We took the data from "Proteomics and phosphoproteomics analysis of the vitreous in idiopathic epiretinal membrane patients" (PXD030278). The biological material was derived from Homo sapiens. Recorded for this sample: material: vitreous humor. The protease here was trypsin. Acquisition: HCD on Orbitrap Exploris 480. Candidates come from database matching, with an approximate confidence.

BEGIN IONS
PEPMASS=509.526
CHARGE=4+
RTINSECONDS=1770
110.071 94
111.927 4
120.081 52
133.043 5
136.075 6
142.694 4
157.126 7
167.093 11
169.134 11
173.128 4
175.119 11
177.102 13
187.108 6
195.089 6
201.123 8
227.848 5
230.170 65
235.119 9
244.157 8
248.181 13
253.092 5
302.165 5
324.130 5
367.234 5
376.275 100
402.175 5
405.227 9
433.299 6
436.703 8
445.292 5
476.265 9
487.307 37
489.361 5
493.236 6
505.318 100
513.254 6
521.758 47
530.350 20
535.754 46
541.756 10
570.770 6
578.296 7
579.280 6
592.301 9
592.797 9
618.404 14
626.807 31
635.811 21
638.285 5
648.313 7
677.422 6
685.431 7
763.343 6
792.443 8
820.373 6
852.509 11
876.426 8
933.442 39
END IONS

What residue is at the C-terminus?
K = lysine.

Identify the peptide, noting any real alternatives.
LGPHAGDVEGHLSFLEK(tmt) [0.99]

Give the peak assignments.
110.071 = immonium H, 120.081 = immonium F, 167.093 = internal-GH-CO, 173.128 = internal-LS-CO, 195.089 = internal-GH, 201.123 = internal-LS, 230.170 = intact tag, 235.119 = internal-PH, 244.157 = y2-H2O++, 324.130 = internal-EGH, 376.275 = y1+, 405.227 = b4+, 476.265 = b5+, 487.307 = y2-H2O+, 505.318 = y2+, 535.754 = b11++, 592.301 = b12++, 592.797 = b12++ iso1, 618.404 = y3+, 626.807 = b13-H2O++, 635.811 = b13++, 648.313 = b7+, 852.509 = y5+, 876.426 = b9+, 933.442 = b10+

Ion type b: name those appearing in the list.
b4, b5, b7, b9, b10, b11, b12 and b13.

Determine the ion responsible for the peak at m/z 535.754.
The peak at m/z 535.754 belongs to b11++, i.e. the first 11 residues (LGPHAGDVEGH), charge 2+.

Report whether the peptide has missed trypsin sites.
The peptide contains none.